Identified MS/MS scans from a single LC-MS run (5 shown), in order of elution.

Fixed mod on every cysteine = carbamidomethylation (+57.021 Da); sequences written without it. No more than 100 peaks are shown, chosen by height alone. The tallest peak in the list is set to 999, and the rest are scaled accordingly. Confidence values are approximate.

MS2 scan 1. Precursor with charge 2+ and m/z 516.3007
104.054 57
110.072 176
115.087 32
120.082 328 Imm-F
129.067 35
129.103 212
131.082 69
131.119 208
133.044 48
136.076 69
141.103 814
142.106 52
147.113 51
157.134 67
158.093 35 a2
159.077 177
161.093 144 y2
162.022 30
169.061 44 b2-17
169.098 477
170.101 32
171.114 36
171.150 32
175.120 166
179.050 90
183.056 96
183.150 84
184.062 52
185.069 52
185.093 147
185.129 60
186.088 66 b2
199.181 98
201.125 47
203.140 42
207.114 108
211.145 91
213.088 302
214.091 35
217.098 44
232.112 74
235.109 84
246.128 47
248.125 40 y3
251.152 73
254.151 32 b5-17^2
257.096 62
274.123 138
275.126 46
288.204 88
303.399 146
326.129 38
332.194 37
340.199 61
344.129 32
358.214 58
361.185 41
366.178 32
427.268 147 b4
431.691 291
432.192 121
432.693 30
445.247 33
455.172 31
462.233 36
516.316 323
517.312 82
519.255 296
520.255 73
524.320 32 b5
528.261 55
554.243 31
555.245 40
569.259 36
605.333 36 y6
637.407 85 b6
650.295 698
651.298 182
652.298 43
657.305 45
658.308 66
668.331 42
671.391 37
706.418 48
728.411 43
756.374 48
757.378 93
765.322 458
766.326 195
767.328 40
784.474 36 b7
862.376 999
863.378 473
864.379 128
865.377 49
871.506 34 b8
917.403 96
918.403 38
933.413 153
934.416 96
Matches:
- GQKIPIFSAA	0.85
Specificity: one end was not made by the enzyme; Stretches of unproven order: G1-Q2, K3-I4

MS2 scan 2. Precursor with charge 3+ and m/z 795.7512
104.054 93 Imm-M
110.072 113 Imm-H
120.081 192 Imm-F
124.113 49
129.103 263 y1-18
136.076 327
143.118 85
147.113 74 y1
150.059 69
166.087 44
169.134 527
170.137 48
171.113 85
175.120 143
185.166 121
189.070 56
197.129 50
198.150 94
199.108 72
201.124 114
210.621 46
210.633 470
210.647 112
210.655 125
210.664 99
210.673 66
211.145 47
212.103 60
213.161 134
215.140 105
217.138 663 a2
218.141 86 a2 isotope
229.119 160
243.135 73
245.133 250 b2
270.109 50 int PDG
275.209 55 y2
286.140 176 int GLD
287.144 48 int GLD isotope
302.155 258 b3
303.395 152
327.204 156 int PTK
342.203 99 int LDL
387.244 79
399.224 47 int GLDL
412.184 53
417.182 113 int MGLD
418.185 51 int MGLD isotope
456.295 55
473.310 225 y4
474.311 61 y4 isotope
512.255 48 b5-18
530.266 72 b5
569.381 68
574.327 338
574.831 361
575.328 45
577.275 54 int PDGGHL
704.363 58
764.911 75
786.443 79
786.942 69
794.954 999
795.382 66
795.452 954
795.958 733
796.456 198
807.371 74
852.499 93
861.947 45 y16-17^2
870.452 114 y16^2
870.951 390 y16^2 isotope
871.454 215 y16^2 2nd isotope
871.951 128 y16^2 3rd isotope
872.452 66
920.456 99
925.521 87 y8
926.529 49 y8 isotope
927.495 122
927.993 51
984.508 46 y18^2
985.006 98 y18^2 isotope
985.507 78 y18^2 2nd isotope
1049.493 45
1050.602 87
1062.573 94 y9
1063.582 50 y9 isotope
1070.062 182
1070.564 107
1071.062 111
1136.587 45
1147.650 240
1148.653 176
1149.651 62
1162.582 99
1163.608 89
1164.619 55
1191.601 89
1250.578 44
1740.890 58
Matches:
- IMGLDLPDGGHLTHGFFTPTKK isolated at M+3	0.99
Stretches of unproven order: I1-M2, P7-T13, G15-T18, P19-T20

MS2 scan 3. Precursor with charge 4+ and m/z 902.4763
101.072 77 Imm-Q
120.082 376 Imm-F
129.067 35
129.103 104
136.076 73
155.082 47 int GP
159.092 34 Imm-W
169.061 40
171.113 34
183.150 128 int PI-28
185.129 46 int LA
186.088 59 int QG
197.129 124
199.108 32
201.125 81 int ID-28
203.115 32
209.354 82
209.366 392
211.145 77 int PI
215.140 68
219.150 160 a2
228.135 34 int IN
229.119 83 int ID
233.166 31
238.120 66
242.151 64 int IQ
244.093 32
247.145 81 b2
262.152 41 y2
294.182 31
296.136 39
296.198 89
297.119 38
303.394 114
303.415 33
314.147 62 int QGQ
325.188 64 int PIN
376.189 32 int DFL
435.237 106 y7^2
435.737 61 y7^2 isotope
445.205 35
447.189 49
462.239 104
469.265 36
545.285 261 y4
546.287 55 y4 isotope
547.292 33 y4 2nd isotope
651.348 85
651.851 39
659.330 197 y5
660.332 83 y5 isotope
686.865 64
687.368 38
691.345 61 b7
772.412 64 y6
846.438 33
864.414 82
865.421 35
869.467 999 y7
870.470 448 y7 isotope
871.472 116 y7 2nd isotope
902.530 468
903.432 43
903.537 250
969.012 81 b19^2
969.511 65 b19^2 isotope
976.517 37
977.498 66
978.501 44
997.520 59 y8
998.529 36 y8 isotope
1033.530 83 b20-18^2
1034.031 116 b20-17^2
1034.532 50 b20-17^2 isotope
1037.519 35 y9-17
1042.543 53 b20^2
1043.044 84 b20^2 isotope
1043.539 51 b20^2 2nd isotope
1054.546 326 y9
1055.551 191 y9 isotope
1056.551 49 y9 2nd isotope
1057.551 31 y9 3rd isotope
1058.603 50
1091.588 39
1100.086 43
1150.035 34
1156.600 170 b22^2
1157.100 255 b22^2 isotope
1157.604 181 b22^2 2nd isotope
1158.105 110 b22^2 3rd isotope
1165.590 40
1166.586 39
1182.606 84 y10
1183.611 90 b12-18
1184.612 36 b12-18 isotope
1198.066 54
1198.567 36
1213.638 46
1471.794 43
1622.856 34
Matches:
- VFN(deam)GSGKPIDKGPPILAEDFLDIQGQPINPWSR	0.85
Stretches of unproven order: V1-F2, N3-K7, P8-D19, L21-D22, P30-W31, S32-R33

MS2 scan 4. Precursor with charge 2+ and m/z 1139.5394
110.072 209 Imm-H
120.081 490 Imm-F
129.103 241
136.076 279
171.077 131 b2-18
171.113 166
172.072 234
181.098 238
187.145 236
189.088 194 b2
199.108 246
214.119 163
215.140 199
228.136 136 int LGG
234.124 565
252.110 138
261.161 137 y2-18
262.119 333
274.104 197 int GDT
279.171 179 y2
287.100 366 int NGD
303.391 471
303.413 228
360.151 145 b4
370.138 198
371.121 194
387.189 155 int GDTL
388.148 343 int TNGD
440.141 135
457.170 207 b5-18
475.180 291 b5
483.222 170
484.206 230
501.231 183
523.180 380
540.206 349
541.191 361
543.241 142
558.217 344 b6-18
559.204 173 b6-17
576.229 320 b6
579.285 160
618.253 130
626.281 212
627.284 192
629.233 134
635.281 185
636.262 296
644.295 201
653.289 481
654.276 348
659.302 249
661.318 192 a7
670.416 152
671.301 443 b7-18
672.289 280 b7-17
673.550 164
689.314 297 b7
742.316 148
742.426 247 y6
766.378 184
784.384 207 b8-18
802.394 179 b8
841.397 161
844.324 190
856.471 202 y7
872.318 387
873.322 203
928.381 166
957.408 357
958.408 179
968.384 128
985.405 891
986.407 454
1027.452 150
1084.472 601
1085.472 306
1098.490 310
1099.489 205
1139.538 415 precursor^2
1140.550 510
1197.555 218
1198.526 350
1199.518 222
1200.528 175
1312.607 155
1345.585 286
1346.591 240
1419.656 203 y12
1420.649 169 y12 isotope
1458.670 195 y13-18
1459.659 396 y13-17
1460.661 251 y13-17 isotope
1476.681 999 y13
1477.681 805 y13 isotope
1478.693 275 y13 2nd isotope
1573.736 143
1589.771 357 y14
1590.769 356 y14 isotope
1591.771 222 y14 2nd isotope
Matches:
- STNGDTLLGGEDFDNHIVNFL	0.99
Specificity: one end was not made by the enzyme; Stretches of unproven order: S1-T2, N3-G4, G10-D14, H16-N19, F20-L21

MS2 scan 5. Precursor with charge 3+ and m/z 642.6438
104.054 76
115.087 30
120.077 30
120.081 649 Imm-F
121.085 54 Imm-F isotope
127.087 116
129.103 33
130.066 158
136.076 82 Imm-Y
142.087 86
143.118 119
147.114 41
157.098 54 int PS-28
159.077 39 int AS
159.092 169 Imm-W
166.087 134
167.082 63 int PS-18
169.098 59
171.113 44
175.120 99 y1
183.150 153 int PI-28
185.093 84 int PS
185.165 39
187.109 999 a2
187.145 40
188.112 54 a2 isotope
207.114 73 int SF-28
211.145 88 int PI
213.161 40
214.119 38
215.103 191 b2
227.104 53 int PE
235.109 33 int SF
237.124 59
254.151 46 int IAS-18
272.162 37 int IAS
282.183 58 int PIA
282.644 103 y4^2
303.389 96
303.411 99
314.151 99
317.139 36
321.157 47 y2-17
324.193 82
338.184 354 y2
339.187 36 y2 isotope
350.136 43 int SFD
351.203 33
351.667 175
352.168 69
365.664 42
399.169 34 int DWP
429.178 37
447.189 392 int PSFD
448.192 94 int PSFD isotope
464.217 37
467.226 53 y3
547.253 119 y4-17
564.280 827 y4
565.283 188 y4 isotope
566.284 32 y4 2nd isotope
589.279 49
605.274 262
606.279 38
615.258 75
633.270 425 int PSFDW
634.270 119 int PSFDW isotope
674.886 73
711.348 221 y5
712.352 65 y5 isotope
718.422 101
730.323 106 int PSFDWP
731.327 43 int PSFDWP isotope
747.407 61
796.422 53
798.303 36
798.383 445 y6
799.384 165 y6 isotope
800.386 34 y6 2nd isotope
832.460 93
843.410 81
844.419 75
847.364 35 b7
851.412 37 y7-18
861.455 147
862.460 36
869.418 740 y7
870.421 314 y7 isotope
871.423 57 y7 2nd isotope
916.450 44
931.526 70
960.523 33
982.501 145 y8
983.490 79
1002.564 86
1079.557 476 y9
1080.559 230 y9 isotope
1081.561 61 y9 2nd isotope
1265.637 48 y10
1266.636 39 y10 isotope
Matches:
- DVPSFDWPIASFPEYR	0.99
Specificity: one end was not made by the enzyme; Stretches of unproven order: D1-V2, P3-D6

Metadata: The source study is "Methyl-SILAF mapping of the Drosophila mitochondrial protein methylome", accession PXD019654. Taxonomy: Drosophila melanogaster. Digest: trypsin. Note that fragmentation was by HCD.